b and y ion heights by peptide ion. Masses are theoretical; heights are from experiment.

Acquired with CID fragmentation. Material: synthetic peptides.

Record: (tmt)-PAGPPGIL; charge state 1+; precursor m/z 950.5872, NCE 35
398.260 28 b2
399.260 3 y4
455.282 40 b3
496.313 30 y5
552.334 10 b4
553.334 3 y6
649.387 2 b5
706.409 40 b6
819.493 100 b7

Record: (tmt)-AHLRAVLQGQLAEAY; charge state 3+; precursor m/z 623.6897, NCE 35
182.081 3 y1
253.118 6 y2
382.161 1 y3
439.282 4 b6^2+
453.198 2 y4
495.824 6 b7^2+
559.853 10 b8^2+
566.282 4 y5
588.364 3 b9^2+
652.393 22 b10^2+
708.935 45 b11^2+
744.454 42 b12^2+
751.362 2 y7
778.489 2 b5
808.975 100 b13^2+
844.494 69 b14^2+

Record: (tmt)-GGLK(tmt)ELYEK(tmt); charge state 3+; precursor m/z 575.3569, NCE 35
188.642 2 y1^2+
287.192 2 b1
334.694 1 y3^2+
344.213 5 b2
376.276 39 y1
407.781 17 b4^2+
455.758 2 y5^2+
457.297 7 b3
472.302 100 b5^2+
505.318 25 y2
528.845 39 b6^2+
610.376 39 b7^2+
634.387 16 y6^2+
668.382 34 y3
674.897 40 b8^2+
690.929 29 y7^2+
719.440 8 y8^2+
781.466 31 y4
814.555 2 b4
910.508 8 y5
943.598 4 b5
1056.682 2 b6
1219.745 2 b7
1348.788 1 b8

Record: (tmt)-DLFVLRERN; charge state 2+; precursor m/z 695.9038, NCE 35
289.162 5 y2
344.198 2 y5^2+
345.197 43 b1
418.204 2 y3
458.281 9 b2
467.267 16 y7^2+
487.305 16 b6^2+
523.809 43 y8^2+
551.827 10 b7^2+
574.306 4 y4
605.350 10 b3
629.877 100 b8^2+
704.418 8 b4
786.458 10 y6
817.502 10 b5
933.526 4 y7
973.603 6 b6
1046.611 18 y8
1102.646 18 b7

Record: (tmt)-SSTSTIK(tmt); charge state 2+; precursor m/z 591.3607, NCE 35
317.202 19 b1
339.223 1 y4^2+
376.276 100 y1
404.234 15 b2
433.263 7 y6^2+
489.360 25 y2
505.282 24 b3
677.440 34 y4
693.362 31 b5
778.487 32 y5
806.446 27 b6
865.519 36 y6

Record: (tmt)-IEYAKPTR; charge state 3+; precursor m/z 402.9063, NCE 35
175.119 9 y1
187.113 5 y3^2+
251.161 5 y4^2+
276.167 3 y2
286.679 2 y5^2+
343.254 4 b1
368.211 28 y6^2+
373.219 100 y3
432.732 2 y7^2+
466.276 2 b6^2+
472.297 26 b2
501.314 12 y4
516.800 2 b7^2+
572.352 5 y5
635.360 20 b3
706.397 44 b4
834.492 2 b5

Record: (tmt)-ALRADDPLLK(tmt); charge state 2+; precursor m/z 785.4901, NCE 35
376.276 8 y1
436.245 1 b6^2+
489.360 4 y2
570.393 1 b3
597.856 1 b9^2+
641.430 2 b4
699.497 100 y4
756.457 22 b5
814.524 12 y5
871.484 93 b6
1000.588 1 y7
1194.704 3 b9

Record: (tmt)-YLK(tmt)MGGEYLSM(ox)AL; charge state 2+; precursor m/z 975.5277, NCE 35
350.174 1 y3
393.234 6 b1
437.206 2 y4
506.318 4 b2
554.833 3 b6^2+
619.354 19 b7^2+
700.886 24 b8^2+
713.354 3 y6
722.872 1 y11^2+
757.428 63 b9^2+
779.415 6 y12^2+
800.944 65 b10^2+
842.396 48 y7
863.576 14 b3
874.462 58 b11^2+
899.418 3 y8
909.980 100 b12^2+
956.439 5 y9
994.616 6 b4
1051.637 3 b5
1087.480 2 y10
1108.659 2 b6
1237.702 10 b7
1400.765 9 b8
1444.738 3 y11
1513.849 12 b9
1557.822 7 y12
1600.881 5 b10

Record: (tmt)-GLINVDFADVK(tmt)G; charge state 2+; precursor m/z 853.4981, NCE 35
287.192 8 b1
400.276 22 b2
433.297 18 y2
490.766 35 y7^2+
513.360 23 b3
532.366 83 y3
627.403 35 b4
647.393 13 y4
653.864 83 y10^2+
718.430 12 y5
726.471 22 b5
815.982 55 b11^2+
841.498 45 b6
865.498 53 y6
980.525 33 y7
988.567 13 b7
1059.604 13 b8
1079.593 13 y8
1174.631 100 b9
1193.636 35 y9
1273.699 17 b10
1306.720 15 y10
1419.804 2 y11